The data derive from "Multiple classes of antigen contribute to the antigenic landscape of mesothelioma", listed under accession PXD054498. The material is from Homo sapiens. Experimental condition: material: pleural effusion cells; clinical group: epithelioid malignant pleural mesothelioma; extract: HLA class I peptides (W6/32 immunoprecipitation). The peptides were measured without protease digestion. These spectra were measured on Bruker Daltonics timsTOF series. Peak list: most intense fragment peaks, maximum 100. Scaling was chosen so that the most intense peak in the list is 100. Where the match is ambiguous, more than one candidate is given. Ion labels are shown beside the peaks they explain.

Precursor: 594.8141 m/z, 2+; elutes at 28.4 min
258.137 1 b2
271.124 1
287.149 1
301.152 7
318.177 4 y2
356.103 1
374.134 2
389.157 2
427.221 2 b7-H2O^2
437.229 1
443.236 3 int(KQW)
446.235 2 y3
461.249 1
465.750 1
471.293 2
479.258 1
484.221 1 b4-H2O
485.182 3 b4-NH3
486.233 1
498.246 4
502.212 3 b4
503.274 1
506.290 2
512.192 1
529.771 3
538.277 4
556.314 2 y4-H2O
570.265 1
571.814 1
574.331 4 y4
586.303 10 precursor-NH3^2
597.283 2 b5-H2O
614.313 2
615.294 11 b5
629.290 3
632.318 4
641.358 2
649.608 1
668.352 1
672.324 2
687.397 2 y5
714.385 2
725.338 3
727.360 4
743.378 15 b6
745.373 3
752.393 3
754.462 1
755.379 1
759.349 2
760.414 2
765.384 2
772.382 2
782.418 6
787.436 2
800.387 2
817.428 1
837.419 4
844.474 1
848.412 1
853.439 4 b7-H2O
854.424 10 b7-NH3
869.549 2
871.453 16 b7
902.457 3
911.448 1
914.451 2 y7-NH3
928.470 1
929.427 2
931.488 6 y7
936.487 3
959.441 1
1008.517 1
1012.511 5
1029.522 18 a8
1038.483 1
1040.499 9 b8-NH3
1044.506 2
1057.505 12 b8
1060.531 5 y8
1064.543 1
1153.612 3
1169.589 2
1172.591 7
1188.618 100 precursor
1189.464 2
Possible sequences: {"KEDEIKQWL": "high, 99%"}
Elemental formula: C54H85N13O17
Error: -4.2 ppm
Bonds covered: 7 of 8
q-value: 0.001
Protein's organism: Homo sapiens
Measured neutral mass: 1187.614 Da
Residues the ladder does not order: D3-E4